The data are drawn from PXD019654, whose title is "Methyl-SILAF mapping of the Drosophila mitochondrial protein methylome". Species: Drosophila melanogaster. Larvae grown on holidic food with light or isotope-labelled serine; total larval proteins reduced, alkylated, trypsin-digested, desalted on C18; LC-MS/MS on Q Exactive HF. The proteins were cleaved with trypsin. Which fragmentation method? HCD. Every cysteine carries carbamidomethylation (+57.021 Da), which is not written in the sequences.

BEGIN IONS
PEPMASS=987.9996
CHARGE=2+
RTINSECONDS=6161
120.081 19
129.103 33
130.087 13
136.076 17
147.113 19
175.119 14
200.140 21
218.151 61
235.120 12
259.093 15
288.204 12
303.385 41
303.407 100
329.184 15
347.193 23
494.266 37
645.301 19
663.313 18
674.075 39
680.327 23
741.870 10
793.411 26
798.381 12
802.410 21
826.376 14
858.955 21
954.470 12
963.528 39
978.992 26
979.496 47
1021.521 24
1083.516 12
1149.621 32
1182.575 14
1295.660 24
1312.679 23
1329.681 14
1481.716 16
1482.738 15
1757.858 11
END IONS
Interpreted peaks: y(1) = 147.113; y(2) = 218.151; y(3) = 347.193; y(4) = 494.266; y(6) = 680.327; y(7) = 793.411; y(9) = 1021.521; y(10) = 1149.621; y(11) = 1312.679; y(14)²⁺ = 802.410; y(15)²⁺ = 858.955; b(2) = 259.093; b(6) = 663.313; b(7) = 826.376; b(8) = 954.470; b(9) = 1083.516; b(10) = 1182.575; b(11) = 1295.660; b(13) = 1481.716; b(15) = 1757.858; y(1)-H2O = 129.103; y(1)-NH3 = 130.087; y(2)-H2O = 200.140; y(3)-H2O = 329.184; b(6)-H2O = 645.301; a(7) = 798.381; parent-H2O²⁺ = 978.992; parent-NH3²⁺ = 979.496; internal PH = 235.120; imm F = 120.081; imm Y = 136.076
Candidate: EELGPHYKEVLGEFEAK (prob. 0.99)
PTMs: none; Molecular formula: C90H135N21O29; Calculated monoisotopic mass: 1973.9735 Da; Error: +5.7 ppm; Share of listed intensity explained: 70%; Bond coverage: 12 of 16; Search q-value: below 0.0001; Measured neutral mass: 1973.985 Da; Residues whose order the peaks leave open: G4-H6, G12-E13